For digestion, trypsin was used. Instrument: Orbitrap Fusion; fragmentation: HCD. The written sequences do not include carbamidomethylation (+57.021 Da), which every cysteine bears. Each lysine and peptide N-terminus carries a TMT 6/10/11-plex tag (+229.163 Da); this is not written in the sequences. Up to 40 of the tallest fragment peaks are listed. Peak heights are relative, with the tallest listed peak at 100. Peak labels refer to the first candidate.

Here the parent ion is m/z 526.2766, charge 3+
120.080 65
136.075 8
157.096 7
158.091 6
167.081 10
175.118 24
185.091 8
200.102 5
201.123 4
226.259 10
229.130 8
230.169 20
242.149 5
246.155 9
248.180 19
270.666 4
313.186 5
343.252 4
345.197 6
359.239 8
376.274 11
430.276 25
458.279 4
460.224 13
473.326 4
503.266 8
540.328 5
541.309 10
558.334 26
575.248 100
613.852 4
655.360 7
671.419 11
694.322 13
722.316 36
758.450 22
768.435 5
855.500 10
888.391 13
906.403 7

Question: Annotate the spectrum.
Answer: {"120.08": "Imm-F", "157.10": "int PS-CO", "158.09": "y1-NH3", "167.08": "int PS-H2O", "175.12": "y1", "185.09": "int PS", "200.10": "int QA", "201.12": "int SL", "229.13": "y2-NH3", "230.17": "tag ion", "242.15": "int LQ", "246.16": "y2", "313.19": "int LQA", "345.20": "b1", "359.24": "y3", "430.28": "y4", "460.22": "b2", "541.31": "y5-NH3", "558.33": "y5", "575.25": "b3", "671.42": "y6", "694.32": "a4", "722.32": "b4", "758.45": "y7", "855.50": "y8", "888.39": "b6-H2O", "906.40": "b6"}

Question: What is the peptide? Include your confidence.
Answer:
1. DDDFPSLQAIAR (prob. 0.99)

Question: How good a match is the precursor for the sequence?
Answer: The mass error is -1.0 ppm, as the calculated m/z is 526.2771.

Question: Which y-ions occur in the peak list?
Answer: y1, y2, y3, y4, y5, y6, y7 and y8.

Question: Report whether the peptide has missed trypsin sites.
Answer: Zero missed sites.

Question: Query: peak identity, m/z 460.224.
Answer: The identity of the m/z 460.224 peak is b2: the first 2 residues (DD), charge 1+.